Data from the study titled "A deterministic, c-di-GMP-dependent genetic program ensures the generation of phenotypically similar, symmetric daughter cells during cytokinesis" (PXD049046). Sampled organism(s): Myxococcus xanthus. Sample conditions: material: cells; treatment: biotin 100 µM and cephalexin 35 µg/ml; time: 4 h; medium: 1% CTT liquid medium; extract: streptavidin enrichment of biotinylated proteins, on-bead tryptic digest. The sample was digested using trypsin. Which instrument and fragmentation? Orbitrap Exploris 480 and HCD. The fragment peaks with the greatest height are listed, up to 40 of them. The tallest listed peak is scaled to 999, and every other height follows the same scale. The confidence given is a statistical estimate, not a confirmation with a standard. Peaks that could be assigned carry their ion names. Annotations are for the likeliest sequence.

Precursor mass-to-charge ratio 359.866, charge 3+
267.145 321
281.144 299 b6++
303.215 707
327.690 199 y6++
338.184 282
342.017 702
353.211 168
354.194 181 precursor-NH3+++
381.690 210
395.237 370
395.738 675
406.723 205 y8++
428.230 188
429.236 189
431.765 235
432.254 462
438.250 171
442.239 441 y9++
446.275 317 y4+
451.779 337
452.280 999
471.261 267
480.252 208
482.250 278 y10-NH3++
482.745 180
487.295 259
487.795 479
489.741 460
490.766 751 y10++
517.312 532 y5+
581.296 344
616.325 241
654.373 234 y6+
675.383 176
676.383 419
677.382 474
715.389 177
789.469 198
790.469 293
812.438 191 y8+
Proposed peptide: PPAGTHATAVR
Assignment confidence: 99%
Formula: C46H76N16O14; Calculated mass: 1076.5727 Da; Matched intensity: 26%; Bonds covered: 6 of 10; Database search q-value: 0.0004; From protein: Pyridine nucleotide-disulphide oxidoreductase (MXAN_3962, Q1D5D1); Position in protein: 349-359; Neutral mass: 1076.576 Da; Order not shown by the fragments: G4-T5, T8-R11